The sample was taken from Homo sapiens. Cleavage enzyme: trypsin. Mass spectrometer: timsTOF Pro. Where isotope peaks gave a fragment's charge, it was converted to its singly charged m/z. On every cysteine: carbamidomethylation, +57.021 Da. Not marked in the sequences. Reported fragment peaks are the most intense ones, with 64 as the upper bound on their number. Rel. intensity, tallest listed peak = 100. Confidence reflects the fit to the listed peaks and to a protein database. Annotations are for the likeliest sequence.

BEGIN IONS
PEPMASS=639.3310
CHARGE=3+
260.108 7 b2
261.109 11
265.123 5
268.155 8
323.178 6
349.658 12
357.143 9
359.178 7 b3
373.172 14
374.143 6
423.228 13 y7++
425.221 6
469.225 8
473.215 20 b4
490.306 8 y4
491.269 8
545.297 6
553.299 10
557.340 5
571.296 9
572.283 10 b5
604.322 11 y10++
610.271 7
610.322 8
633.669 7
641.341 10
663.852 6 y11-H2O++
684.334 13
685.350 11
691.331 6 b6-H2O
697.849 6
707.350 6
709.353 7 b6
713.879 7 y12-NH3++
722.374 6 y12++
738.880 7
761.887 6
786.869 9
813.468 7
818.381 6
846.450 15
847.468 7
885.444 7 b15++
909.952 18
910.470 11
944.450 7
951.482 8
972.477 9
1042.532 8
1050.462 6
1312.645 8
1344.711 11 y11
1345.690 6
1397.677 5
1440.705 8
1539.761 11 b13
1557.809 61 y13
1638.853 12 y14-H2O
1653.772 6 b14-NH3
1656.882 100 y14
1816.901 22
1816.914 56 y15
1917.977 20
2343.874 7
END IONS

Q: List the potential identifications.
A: VCVNVHSFKPEELMVK (confidence 99%)